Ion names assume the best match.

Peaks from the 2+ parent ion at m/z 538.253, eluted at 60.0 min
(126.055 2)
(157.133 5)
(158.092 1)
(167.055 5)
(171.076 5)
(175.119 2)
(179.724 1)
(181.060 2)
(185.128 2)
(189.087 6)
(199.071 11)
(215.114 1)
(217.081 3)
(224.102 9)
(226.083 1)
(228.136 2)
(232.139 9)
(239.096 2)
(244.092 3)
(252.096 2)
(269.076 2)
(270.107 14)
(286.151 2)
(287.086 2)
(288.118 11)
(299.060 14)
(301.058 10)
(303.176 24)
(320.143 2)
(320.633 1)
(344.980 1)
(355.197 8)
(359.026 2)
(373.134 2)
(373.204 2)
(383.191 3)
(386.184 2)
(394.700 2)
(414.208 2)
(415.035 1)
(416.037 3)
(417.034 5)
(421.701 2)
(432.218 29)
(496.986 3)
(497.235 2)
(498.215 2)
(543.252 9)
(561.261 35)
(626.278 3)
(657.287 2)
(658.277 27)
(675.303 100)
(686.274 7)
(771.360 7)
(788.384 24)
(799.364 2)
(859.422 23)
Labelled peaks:
175.119: y1 +R
232.139: y2 +G
303.176: y3 +A
432.218: y4 +E
561.261: y5 +E
675.303: y6 +N
788.384: y7 +L
394.700: y7++
859.422: y8 +A
217.081: b2 +ES
288.118: b3 +A
158.092: y1-NH3
215.114: y2-NH3
286.151: y3-NH3
414.208: y4-H2O
543.252: y5-H2O
657.287: y6-H2O
658.277: y6-NH3
771.360: y7-NH3
386.184: y7-NH3++
421.701: y8-NH3++
199.071: b2-H2O
270.107: b3-H2O
383.191: b4-H2O
497.235: b5-H2O
498.215: b5-NH3
626.278: b6-H2O
189.087: a2
157.133: int AL-CO
185.128: int AL
226.083: int NE-H2O
244.092: int NE
373.134: int NEE
Likeliest peptide: ESALNEEAGR [confident, 99%]
PTMs: none | Cleavages seen: 8 of 9 | Protein match: Ubiquitin-conjugating enzyme E2 S (UBE2S, Q16763) | Position in protein: 126-135 | Protein's organism: Homo sapiens | Neutral mass: 1074.491 Da

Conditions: The sample comes from Homo sapiens. Fragmentation method: HCD.